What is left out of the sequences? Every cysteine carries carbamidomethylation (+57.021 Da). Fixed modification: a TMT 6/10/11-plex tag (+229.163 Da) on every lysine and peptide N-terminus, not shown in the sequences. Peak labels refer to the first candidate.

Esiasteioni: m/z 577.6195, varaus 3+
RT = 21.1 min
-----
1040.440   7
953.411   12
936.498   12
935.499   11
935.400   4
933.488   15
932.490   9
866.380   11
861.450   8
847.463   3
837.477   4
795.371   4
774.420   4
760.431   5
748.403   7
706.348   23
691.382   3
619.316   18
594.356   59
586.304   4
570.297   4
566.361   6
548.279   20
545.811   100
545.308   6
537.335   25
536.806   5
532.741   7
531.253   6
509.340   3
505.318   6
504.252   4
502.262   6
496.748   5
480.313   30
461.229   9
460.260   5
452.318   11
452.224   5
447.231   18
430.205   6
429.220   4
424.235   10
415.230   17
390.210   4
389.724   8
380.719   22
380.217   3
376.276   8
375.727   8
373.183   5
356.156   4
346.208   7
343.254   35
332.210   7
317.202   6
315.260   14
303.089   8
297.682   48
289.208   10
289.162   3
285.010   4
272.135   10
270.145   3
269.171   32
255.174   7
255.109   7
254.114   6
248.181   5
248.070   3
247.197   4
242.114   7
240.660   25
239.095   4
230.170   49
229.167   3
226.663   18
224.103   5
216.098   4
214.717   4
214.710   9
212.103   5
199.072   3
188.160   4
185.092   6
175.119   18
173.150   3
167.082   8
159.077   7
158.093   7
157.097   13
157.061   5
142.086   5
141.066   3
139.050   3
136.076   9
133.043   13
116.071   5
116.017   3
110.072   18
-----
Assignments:
y(1) 175.12
y(2) 289.16
y(3) 390.21
y(4) 447.23
y(5) 548.28
y(6) 619.32
y(7) 706.35
y(8) 866.38
y(9) 953.41
y(10) 1040.44
b(1) 343.25
b(2) 480.31
b(2)++ 240.66
b(3) 537.34
b(3)++ 269.17
b(4) 594.36
b(4)++ 297.68
b(5)++ 346.21
b(6)++ 389.72
y(1)-NH3 158.09
y(2)-NH3 272.14
y(3)-NH3 373.18
y(4)-H2O 429.22
y(4)-NH3 430.21
y(5)-NH3 531.25
y(9)-H2O 935.40
b(6)-H2O 760.43
b(6)-H2O++ 380.72
b(7)-H2O 847.46
b(7)-H2O++ 424.24
b(8)-H2O++ 504.25
a(1) 315.26
a(2) 452.32
a(3) 509.34
a(4) 566.36
internal SA-H2O 141.07
internal PS-CO 157.10
internal SA 159.08
internal PS-H2O 167.08
internal PS 185.09
internal GGP 212.10
internal TN 216.10
internal GPS-H2O 224.10
internal GPS 242.11
internal SC 248.07
immonium H 110.07
immonium C(cam) 133.04
intact tag 230.17
Suggested sequence: LHGGPSSCSATGTNR
ID confidence: 99%
Mods: only the fixed ones
Calculated mass: 1729.8369 Da
Error: -0.1 ppm
Cleavages seen: 14 of 14
Protein match: Protease 1 (P15636)
Protein positions: 414-428
Organism: Achromobacter lyticus

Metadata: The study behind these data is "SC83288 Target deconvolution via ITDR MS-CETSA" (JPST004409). Organism: Plasmodium falciparum. Live parasite cells treated with SC83288 dose series or DMSO, heat challenged, soluble proteins digested, TMT labelled (DMSO TMT131, highest dose TMT126), pooled, high-pH reversed-phase fractionated into 20 fractions, analysed on Q Exactive. Sample conditions: run type: fraction series; material: live cells; treatment: SC83288 dose series and vehicle (DMSO); thermal challenge temperature: 37 °C; TMT channels: 10-point SC83288 concentration range and DMSO; fraction: 8. The protein sample was treated with trypsin for digestion. Instrument and fragmentation method: Q Exactive, HCD.